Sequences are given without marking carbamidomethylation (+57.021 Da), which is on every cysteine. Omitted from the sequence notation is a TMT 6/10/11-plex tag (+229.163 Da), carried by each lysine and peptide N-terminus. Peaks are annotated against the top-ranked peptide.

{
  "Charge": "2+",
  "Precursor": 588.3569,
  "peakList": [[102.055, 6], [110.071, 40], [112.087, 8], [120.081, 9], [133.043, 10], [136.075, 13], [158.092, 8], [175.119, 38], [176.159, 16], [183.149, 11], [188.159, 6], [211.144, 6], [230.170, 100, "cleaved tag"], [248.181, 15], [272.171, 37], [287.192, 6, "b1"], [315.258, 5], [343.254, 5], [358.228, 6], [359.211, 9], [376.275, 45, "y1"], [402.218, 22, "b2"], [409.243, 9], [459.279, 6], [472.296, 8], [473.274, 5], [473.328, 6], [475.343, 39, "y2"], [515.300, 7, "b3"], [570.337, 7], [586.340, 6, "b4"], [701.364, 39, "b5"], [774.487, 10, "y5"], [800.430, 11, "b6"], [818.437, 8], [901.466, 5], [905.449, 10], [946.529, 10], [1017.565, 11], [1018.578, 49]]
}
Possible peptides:
1. GDIADVK: 99%
Modified residues: only the fixed ones; Molecular formula: C46[13C]8H92N10[15N]2O16; Share of listed intensity explained: 43%; From protein: PH domain-containing protein (NEMVEDRAFT_v1g248557, A7T1Y7); Protein positions: 66-72; Organism: Nematostella vectensis; Measured neutral mass: 1174.699 Da; Order not fixed by the main ion series: none

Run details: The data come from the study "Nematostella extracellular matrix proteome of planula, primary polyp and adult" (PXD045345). Origin (species): Nematostella vectensis. Sample details: material: decellularized mesoglea (extracellular matrix). Enzyme: trypsin. Measurements were performed with Q Exactive as the instrument.